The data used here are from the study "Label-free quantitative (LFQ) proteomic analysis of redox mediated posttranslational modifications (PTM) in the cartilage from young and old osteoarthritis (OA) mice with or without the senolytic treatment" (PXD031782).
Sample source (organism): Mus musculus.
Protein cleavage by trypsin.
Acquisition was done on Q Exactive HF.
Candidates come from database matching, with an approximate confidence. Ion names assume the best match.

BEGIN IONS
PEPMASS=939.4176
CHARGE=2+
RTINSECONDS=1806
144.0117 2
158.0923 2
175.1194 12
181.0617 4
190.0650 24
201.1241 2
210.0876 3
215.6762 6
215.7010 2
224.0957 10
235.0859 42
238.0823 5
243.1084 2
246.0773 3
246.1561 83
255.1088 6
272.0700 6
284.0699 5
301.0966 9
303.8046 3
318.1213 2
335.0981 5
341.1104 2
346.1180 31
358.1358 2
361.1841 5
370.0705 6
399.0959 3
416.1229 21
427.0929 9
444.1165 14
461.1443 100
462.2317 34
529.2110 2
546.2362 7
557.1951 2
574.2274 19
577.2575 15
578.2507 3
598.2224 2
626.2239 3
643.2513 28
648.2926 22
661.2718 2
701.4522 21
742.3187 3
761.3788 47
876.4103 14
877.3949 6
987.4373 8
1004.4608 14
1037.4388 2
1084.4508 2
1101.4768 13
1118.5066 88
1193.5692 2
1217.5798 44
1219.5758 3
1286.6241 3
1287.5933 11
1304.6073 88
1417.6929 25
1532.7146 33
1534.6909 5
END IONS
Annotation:
m/z 158.0923: y1-NH3
m/z 175.1194: y1
m/z 190.0650: a1
m/z 201.1241: int LS
m/z 243.1084: int NQ
m/z 246.1561: y2
m/z 318.1213: a2
m/z 346.1180: b2
m/z 358.1358: int NQD
m/z 361.1841: y3
m/z 444.1165: b3-NH3
m/z 461.1443: b3
m/z 462.2317: y4
m/z 546.2362: a4
m/z 557.1951: b4-NH3
m/z 574.2274: b4
m/z 577.2575: y5
m/z 643.2513: b5-H2O
m/z 648.2926: y6
m/z 742.3187: b6-H2O
m/z 761.3788: y7
m/z 876.4103: y8
m/z 987.4373: y9-NH3
m/z 1004.4608: y9
m/z 1101.4768: y10-NH3
m/z 1118.5066: y10
m/z 1217.5798: y11
m/z 1287.5933: y12-NH3
m/z 1304.6073: y12
m/z 1417.6929: y13
m/z 1532.7146: y14
Proposed peptide: (cam)-C(cam)QDLSVNQDLADTDAR (about even, 60%)
Measured neutral mass: 1876.821 Da